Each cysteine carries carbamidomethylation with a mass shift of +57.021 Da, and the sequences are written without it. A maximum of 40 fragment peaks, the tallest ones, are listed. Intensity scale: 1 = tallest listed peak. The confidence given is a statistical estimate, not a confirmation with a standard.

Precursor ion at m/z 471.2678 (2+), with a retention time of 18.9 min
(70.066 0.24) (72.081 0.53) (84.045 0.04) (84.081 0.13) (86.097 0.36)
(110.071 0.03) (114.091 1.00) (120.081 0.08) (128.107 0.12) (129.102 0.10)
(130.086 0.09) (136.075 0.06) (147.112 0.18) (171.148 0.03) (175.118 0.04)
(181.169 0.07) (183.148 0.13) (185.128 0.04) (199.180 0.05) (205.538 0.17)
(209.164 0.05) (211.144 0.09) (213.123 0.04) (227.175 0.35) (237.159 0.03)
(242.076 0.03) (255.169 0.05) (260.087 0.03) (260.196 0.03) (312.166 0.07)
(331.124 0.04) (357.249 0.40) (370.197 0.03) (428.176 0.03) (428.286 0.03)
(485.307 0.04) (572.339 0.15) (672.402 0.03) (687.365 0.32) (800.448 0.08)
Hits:
1. [Acetyl]-VLDSGAPIK (90%)
Modified residues: acetylation on the N-terminus
Calculated mass: 940.5229 Da
Precursor mass error: -2.0 ppm
Precursor neutral mass: 940.521 Da
Residues the ladder does not order: none
Fragment matches: 70.07 P immonium, 72.08 V immonium, 84.08 K-NH3 immonium, 86.10 L/I immonium, 114.09 a1, 129.10 y1-H2O, 130.09 y1-NH3, 147.11 y1, 183.15 int(PI-CO), 211.14 int(PI), 227.18 a2, 237.16 b2-H2O, 242.08 int(DSG-H2O), 255.17 b2, 260.09 int(DSG), 260.20 y2, 331.12 int(DSGA), 357.25 y3, 370.20 b3, 428.29 y4, 485.31 y5, 572.34 y6, 687.37 y7, 800.45 y8

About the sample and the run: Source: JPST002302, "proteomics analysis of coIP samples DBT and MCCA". Material from Mus musculus was analysed. Conditions of this sample: genotype: wild type; treatment: IgG control pull-down. Enzymatic digestion was performed using trypsin. Precursors were fragmented using HCD; instrument: Q Exactive.